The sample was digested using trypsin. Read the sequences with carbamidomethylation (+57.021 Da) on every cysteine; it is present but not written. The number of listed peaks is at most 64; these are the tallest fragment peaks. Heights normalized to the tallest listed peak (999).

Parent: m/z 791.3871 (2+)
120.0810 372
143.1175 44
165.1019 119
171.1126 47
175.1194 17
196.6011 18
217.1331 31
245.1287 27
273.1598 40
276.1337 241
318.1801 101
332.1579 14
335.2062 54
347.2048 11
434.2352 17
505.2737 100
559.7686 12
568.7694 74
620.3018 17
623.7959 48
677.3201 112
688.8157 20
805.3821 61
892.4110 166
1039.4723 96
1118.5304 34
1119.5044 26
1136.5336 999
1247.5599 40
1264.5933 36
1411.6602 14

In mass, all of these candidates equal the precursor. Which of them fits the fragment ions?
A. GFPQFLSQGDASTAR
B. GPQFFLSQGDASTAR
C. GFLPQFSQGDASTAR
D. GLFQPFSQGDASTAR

D, namely GLFQPFSQGDASTAR. The number of matched b and y ions is 8 for A, 8 for B, 11 for C and 15 for D.

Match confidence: 0.99
Interpreted peaks:
| m/z | ion |
|---|---|
| 1136.5336 | y(11) |
| 120.0810 | immonium F |
| 276.1337 | internal-FQ |
| 892.4110 | y(9) |
| 677.3201 | y(7) |
| 318.1801 | b(3) |
| 505.2737 | y(5) |
| 1039.4723 | y(10) |
| 568.7694 | y(11)++ |
| 805.3821 | y(8) |
| 623.7959 | y(12)-H2O++ |
| 171.1126 | b(2) |
| 143.1175 | a(2) |
| 1247.5599 | y(12)-NH3 |
| 1264.5933 | y(12) |
| 1118.5304 | y(11)-H2O |
| 217.1331 | internal-PF-CO |
| 245.1287 | internal-PF |
| 1119.5044 | y(11)-NH3 |
| 175.1194 | y(1) |
| 620.3018 | y(6) |
| 434.2352 | y(4) |
| 1411.6602 | y(13) |
| 332.1579 | internal-PFS |
| 559.7686 | y(11)-H2O++ |
| 347.2048 | y(3) |